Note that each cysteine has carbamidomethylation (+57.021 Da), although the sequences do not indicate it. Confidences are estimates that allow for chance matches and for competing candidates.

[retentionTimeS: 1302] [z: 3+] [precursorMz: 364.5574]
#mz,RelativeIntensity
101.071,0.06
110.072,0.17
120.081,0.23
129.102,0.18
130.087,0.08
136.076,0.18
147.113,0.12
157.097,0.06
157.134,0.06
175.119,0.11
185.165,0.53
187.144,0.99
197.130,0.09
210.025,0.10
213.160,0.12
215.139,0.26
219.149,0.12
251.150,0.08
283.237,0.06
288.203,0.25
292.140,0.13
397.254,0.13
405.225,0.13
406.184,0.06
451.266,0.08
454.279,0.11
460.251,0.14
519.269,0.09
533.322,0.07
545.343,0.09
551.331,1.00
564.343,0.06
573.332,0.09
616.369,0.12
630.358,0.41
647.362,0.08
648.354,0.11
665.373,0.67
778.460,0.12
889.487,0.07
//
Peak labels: {"551.33": "y5", "187.14": "internal-LT-28", "665.37": "y6", "185.17": "a2", "215.14": "internal-LT", "129.10": "y1-18", "110.07": "immonium H", "292.14": "internal-PGH", "397.25": "y3", "405.23": "internal-PGHL", "778.46": "y7", "213.16": "b2", "147.11": "y1", "454.28": "y4", "197.13": "internal-LT-18", "130.09": "y1-17", "251.15": "internal-HL", "406.18": "internal-NPGH"}
Proposed sequence: VLTINPGHLK, 0.99
Mods: none
Elemental formula: C50H86N14O13
Theoretical neutral mass: 1090.6499 Da
Precursor mass error: +0.4 ppm
Intensity explained: 65%
Backbone bonds with an ion: 7 of 9
Observed mass: 1090.650 Da
Residues the ladder does not order: V1-L2, H8-L9

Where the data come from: Sample organism: Acanthamoeba castellanii str. Neff. Protease for the digest: trypsin.